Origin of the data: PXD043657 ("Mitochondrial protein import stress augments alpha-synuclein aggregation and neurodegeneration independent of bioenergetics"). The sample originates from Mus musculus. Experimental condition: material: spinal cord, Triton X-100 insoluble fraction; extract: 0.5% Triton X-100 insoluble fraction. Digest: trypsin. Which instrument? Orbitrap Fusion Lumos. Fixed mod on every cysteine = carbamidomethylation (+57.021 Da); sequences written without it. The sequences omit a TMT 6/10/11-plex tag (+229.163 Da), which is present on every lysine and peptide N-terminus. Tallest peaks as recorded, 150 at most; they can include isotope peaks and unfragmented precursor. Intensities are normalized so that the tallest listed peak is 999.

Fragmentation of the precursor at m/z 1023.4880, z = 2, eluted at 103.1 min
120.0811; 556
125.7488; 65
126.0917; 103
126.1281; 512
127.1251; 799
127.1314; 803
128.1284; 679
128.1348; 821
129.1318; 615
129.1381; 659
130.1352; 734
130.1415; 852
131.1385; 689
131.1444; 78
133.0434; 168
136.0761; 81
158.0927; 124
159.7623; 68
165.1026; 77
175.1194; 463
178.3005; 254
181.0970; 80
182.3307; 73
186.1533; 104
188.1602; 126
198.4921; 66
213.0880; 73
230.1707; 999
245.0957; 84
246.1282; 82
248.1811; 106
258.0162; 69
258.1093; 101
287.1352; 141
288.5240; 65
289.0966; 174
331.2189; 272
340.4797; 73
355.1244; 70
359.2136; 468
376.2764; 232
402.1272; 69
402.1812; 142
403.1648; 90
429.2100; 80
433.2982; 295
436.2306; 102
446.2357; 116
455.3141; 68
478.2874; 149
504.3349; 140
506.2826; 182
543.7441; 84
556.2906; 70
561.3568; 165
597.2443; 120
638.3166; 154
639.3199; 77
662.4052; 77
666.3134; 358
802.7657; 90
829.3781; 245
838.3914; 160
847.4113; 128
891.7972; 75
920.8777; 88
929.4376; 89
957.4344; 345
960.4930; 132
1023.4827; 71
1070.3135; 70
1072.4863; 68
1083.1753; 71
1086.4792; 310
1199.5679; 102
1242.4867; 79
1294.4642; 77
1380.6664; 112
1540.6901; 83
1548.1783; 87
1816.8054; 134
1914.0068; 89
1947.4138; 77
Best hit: EFCYQELCQLAAER (prob. 0.99)
Modified residues: only the fixed ones; Error: +3.2 ppm; Intensity explained: 76%; Cleavages seen: 9 of 13; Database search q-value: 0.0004; Organism: Mus musculus; Measured neutral mass: 2044.961 Da; Peptide ends: one end was not made by the enzyme; Residues the ladder does not order: C8-L10, A11-E13
Fragment ions:
120.0811 Imm-F
126.1281 reporter
127.1251 reporter
127.1314 reporter
128.1284 reporter
128.1348 reporter
129.1318 reporter
129.1381 reporter
130.1352 reporter
130.1415 reporter
131.1385 reporter
131.1444 reporter
133.0434 Imm-C(cam)
136.0761 Imm-Y
158.0927 y1-NH3
175.1194 y1
230.1707 intact tag
258.1093 internal-QE
287.1352 y2-NH3
289.0966 internal-CQ
331.2189 a1
359.2136 b1
402.1812 internal-LCQ
403.1648 internal-ELC
429.2100 y4-NH3
446.2357 y4
478.2874 a2
506.2826 b2
638.3166 a3
639.3199 a3 M+1
666.3134 b3
829.3781 b4
847.4113 y7
929.4376 a5
957.4344 b5
960.4930 y8
1023.4827 parent^2
1086.4792 b6
1199.5679 b7
1380.6664 y11
1540.6901 y12